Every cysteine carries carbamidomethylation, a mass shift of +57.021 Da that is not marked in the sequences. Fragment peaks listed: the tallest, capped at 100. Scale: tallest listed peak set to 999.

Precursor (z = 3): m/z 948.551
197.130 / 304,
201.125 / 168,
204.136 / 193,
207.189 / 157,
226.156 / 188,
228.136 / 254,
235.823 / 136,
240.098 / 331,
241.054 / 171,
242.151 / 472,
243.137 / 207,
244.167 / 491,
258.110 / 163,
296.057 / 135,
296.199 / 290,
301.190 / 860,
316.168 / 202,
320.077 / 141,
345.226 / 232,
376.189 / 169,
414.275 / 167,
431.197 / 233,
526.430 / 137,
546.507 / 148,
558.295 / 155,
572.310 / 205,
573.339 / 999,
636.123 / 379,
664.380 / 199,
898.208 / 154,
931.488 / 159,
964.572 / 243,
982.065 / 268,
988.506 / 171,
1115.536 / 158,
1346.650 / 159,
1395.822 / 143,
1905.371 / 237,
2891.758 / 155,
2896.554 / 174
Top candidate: unassigned

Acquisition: The sample derives from Homo sapiens. Conditions of this sample: strain: MDA-MB-231; material: conditioned medium (secretome); health: breast cancer; time: 48 h conditioning. Cleaved with trypsin. The peptides were measured on Q Exactive HF.